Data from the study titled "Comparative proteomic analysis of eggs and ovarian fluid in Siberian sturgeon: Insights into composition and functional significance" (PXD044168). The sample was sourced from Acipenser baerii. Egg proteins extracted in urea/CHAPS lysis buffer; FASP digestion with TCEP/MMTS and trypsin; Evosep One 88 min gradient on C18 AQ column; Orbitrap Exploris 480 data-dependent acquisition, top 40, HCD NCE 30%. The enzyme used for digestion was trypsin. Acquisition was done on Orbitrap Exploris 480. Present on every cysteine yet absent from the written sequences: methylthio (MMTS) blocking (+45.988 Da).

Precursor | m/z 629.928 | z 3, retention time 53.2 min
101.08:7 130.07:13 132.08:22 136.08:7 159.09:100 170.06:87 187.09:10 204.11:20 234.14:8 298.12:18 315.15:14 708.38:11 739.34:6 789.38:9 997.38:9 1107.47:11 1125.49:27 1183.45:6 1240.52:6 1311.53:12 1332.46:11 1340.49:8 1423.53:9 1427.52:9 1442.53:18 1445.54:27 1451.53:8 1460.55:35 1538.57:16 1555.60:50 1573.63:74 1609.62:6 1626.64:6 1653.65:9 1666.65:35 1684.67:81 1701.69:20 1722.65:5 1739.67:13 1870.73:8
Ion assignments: imm(W) = 159.09, y2 = 234.14, b2-NH3 = 298.12, b2 = 315.15, y7 = 789.38, y11 = 1240.52, y12 = 1311.53, y13-H2O = 1442.53, y13 = 1460.55, y14-H2O = 1555.60, y14 = 1573.63, y15-NH3 = 1684.67, y15 = 1701.69
Suggested sequence: WQICADAVQPSNQESK with a calcium ion in place of two protons (+37.947 Da); the site is not settled - 0.40
Neutral mass: 1886.762 Da